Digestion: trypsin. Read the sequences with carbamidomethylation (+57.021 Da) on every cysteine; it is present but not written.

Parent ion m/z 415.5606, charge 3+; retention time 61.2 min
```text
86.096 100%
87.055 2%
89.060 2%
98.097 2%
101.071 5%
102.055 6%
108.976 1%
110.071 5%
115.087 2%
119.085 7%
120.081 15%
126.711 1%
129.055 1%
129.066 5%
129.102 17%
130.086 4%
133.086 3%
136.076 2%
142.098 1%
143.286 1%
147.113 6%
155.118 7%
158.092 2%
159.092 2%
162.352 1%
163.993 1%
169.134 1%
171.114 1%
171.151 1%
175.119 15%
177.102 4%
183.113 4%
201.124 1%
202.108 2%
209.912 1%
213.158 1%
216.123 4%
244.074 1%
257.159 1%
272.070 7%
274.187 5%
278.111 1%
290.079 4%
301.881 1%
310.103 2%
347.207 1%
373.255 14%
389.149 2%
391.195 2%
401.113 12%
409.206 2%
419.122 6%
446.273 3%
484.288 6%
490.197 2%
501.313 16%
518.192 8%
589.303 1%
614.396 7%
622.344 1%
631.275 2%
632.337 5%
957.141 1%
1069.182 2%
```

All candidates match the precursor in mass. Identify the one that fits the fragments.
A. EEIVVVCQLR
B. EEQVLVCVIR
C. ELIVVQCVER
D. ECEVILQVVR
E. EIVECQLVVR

Option: D; peptide: ECEVILQVVR.

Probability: 0.99
Peak identities:
* 175.12 = y1
* 274.19 = y2
* 373.26 = y3
* 501.31 = y4
* 614.40 = y5
* 290.08 = b2
* 419.12 = b3
* 518.19 = b4
* 631.28 = b5
* 158.09 = y1-NH3
* 257.16 = y2-NH3
* 484.29 = y4-NH3
* 272.07 = b2-H2O
* 401.11 = b3-H2O
* 102.06 = a1
* 490.20 = a4
* 213.16 = int VI
* 389.15 = int CEV
* 86.10 = immonium L/I
* 101.07 = immonium Q